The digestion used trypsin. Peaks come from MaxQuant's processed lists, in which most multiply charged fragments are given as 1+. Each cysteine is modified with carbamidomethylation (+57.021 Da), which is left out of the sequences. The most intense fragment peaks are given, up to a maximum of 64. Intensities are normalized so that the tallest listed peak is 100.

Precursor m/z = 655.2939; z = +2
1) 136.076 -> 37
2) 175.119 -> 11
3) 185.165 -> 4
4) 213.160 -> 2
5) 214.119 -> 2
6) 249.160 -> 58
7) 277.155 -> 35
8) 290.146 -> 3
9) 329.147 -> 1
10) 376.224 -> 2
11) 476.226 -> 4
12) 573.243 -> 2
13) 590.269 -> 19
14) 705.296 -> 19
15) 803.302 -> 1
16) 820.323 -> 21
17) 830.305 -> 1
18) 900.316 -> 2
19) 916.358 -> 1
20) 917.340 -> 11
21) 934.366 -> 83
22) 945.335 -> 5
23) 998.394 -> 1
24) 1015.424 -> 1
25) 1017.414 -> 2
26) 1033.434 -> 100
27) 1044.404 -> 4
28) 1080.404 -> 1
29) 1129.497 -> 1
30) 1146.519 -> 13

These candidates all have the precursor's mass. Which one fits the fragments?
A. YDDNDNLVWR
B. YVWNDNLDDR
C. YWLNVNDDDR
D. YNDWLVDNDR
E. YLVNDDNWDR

E, i.e. YLVNDDNWDR. b and y ions matched: 2 for A, 3 for B, 3 for C, 3 for D and 11 for E.

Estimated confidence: 0.99
Matched peaks: 175.119: y1 | 290.146: y2 | 476.226: y3 | 590.269: y4 | 705.296: y5 | 820.323: y6 | 934.366: y7 | 1033.434: y8 | 1146.519: y9 | 277.155: b2 | 376.224: b3 | 573.243: y4-NH3 | 803.302: y6-NH3 | 916.358: y7-H2O | 917.340: y7-NH3 | 1015.424: y8-H2O | 1129.497: y9-NH3 | 249.160: a2 | 185.165: internal-LV-CO | 213.160: internal-LV | 214.119: internal-VN | 329.147: internal-VND | 136.076: imm Y